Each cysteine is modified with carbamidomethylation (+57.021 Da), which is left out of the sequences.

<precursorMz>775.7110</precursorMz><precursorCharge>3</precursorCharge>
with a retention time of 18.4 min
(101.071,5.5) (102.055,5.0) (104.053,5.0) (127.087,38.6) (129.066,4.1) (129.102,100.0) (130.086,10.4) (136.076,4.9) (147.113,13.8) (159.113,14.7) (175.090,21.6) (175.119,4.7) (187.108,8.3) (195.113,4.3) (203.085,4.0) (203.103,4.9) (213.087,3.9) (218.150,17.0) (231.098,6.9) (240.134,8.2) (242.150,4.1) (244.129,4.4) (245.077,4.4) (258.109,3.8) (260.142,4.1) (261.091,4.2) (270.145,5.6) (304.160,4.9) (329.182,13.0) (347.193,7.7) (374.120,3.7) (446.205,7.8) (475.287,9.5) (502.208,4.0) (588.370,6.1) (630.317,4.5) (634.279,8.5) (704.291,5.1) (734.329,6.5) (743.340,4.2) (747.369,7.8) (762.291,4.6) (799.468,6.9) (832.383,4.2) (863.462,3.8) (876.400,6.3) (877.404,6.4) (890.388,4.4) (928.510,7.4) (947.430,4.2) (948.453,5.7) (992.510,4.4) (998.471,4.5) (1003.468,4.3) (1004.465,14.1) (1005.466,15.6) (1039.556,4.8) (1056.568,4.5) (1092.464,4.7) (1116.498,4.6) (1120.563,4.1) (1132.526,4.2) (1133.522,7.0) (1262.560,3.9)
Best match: AMKDEEKMELQEM(+15.99)QLKEAK (prob. 0.50) or AMKDEEKMEIQEM(+15.99)QLKEAK (prob. 0.50)
Fragment matches, taking the likeliest candidate:
101.071	Imm-Q
102.055	Imm-E
104.053	Imm-M
129.102	y1-H2O
130.086	y1-NH3
147.113	y1
175.090	a2
203.085	b2
218.150	y2
329.182	y3-H2O
347.193	y3
374.120	int(DEE)
446.205	b4
475.287	y4
588.370	y5
704.291	b6
747.369	y12^2
799.468	y7-CH4SO
832.383	b7
863.462	y7
928.510	y8-CH4SO
992.510	y8
1056.568	y9-CH4SO
1092.464	b9
1120.563	y9

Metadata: Biological source: Homo sapiens. The sample: material: primary fibroblasts; treatment: untreated control; extract: nuclear protein fraction; method: LC-MS/MS Q Exactive, data-dependent, label-free. Protein cleavage by trypsin. Dissociation method: HCD.